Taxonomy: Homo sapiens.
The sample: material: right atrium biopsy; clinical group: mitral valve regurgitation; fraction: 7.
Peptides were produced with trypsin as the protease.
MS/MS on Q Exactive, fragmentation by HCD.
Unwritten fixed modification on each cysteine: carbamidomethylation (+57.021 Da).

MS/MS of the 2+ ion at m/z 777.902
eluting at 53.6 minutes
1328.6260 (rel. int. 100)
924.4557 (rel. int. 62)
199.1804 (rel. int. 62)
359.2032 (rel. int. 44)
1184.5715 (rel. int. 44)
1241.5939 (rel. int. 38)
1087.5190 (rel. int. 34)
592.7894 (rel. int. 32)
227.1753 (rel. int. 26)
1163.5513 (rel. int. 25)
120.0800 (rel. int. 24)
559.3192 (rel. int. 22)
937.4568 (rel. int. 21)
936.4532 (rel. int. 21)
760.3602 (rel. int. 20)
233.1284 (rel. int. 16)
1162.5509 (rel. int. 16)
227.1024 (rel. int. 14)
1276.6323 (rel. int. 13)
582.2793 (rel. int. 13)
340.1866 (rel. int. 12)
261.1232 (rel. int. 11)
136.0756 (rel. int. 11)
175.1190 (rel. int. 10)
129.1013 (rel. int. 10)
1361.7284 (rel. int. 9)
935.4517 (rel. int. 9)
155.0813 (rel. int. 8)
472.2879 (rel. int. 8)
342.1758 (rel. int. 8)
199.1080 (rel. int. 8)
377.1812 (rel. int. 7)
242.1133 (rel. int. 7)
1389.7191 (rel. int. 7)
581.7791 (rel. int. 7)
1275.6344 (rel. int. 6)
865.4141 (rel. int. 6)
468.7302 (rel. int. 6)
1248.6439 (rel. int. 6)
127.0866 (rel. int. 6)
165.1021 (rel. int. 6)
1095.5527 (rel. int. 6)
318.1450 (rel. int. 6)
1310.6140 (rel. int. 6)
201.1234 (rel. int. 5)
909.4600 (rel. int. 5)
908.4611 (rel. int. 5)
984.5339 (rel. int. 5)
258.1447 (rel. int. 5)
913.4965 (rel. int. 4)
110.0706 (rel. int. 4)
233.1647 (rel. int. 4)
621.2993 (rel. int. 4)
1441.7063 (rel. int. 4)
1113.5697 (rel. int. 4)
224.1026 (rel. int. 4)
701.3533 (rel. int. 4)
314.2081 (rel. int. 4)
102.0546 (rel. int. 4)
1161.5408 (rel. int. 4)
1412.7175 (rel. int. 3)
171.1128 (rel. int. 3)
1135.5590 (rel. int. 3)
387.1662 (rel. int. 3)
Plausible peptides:
1) LLSGPYFW[Dioxidation]SLPSR, probability 90%
Elemental formula: C74H107N17O20; Intensity explained: 70%; Cleavages seen: 10 of 12; Protein match: Basement membrane-specific heparan sulfate proteoglycan core protein (HSPG2, P98160); Organism: Homo sapiens
Matched peaks: 1328.6260: y11, 924.4557: y7, 199.1804: a2, 359.2032: y3, 1184.5715: y9, 1241.5939: y10, 1087.5190: y8, 592.7894: y9++, 227.1753: b2, 120.0800: imm F, 559.3192: y5, 760.3602: y6-NH3, 233.1284: int(PY-CO), 261.1232: int(PY), 136.0756: imm Y, 175.1190: y1, 155.0813: int(GP), 472.2879: y4, 342.1758: y3-NH3, 242.1133: int(SGP), 1275.6344: b11-H2O, 127.0866: int(GP-CO), 318.1450: int(GPY), 1310.6140: y11-H2O, 201.1234: int(LS), 258.1447: int(LSG), 621.2993: y10++, 1441.7063: y12, 224.1026: int(SGP-H2O), 314.2081: b3